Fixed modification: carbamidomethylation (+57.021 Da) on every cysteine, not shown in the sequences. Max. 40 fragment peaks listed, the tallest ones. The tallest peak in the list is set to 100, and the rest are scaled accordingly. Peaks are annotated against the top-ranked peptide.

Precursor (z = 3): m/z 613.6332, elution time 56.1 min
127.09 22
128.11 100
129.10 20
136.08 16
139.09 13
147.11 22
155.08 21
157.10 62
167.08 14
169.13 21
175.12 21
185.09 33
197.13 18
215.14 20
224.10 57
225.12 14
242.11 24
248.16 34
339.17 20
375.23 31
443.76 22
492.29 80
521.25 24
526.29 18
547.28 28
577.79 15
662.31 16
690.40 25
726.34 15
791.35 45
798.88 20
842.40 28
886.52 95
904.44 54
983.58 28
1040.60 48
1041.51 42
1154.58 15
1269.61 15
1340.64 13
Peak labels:
* 175.12 = y1 +R
* 375.23 = y3 +SI
* 547.28 = y5 +GD
* 662.31 = y6 +D
* 791.35 = y7 +E
* 904.44 = y8 +I
* 1041.51 = y9 +H
* 521.25 = y9^2
* 1154.58 = y10 +L
* 577.79 = y10^2
* 1269.61 = y11 +D
* 1340.64 = y12 +A
* 798.88 = y15^2 +GAQ
* 842.40 = y16^2 +S
* 726.34 = y13-17^2
* 225.12 = b2-18
* 128.11 = a1
* 215.14 = a2
Putative IDs:
1. [Acetyl]-LSGAQADLHIEDGDSIR: 99%
Chemical formula: C76H123N23O30; Monoisotopic mass: 1837.8806 Da; Mass error: -1.5 ppm; Measured neutral mass: 1837.878 Da; Order not fixed by the main ion series: G3-Q5, G13-D14, S15-I16

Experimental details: The sample derives from Homo sapiens. The sample: clinical group: histologically normal; time: adult; material: rectum; extract: SDS-PAGE gel protein fractionation; method: gel fractionation, LTQ Orbitrap Elite; fraction: 20. Peptides were produced with trypsin as the protease. The technique used to fragment the peptides was HCD.